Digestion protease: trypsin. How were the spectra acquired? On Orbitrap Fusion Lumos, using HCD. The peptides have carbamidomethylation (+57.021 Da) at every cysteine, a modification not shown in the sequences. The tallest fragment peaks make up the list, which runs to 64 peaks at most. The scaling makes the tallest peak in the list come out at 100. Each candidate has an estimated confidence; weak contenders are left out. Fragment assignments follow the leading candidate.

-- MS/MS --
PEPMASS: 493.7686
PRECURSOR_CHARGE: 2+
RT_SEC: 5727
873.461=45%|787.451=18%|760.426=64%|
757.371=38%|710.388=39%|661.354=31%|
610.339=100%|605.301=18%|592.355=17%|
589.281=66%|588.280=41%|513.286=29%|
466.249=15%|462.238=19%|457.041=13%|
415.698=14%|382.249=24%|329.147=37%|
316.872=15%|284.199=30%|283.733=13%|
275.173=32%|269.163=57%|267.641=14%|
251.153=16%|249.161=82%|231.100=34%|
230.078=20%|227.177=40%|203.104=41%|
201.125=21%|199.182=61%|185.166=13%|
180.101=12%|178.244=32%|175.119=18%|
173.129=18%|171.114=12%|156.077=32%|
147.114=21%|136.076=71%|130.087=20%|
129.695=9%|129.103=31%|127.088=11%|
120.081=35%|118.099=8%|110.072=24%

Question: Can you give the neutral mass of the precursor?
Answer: 985.523 Da; that is (m/z − 1.00728) times 2.

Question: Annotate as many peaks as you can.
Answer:
y1: 156.077
y2: 269.163
y3: 382.249
y6: 710.388
y7: 873.461
b5: 605.301
y2-H2O: 251.153
b5-NH3: 588.280
a2: 249.161
DNV internal: 329.147
imm H: 110.072
imm Y: 136.076

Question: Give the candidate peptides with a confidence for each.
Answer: IYDNVILH (near certain, 98%)

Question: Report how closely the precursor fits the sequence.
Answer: Calculated m/z: 493.7689; error: -0.6 ppm.

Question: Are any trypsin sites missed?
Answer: No missed cleavages.